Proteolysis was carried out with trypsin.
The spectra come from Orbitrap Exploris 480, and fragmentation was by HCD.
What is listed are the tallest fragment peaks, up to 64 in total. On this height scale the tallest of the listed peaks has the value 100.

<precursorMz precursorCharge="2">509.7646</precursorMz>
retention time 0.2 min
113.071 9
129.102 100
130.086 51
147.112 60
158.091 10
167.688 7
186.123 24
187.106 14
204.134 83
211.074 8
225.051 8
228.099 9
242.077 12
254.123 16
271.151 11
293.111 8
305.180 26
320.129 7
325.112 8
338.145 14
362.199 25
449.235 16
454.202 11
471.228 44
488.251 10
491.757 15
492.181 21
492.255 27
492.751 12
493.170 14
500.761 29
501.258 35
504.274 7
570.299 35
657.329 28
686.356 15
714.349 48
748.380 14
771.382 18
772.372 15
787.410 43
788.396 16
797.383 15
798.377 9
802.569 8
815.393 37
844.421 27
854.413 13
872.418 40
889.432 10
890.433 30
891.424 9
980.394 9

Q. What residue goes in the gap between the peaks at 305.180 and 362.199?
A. A residue mass of 57.021, that of glycine (G), matches the observed gap of 57.019.

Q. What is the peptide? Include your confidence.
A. NRAEVSGTGK (very strong, 99%)

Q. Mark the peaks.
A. 129.102 -> y1-18 | 130.086 -> y1-17 | 147.112 -> y1 | 186.123 -> y2-18 | 187.106 -> y2-17 | 204.134 -> y2 | 254.123 -> b2-17 | 271.151 -> b2 | 305.180 -> y3 | 362.199 -> y4 | 449.235 -> y5 | 454.202 -> b4-17 | 471.228 -> b4 | 500.761 -> p-18^2+ | 501.258 -> p-17^2+ | 570.299 -> b5 | 657.329 -> b6 | 686.356 -> a7 | 714.349 -> b7 | 748.380 -> y8 | 797.383 -> b8-18 | 798.377 -> b8-17 | 815.393 -> b8 | 844.421 -> a9 | 854.413 -> b9-18 | 872.418 -> b9

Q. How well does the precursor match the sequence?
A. Calculated m/z: 509.7674; error: -5.6 ppm.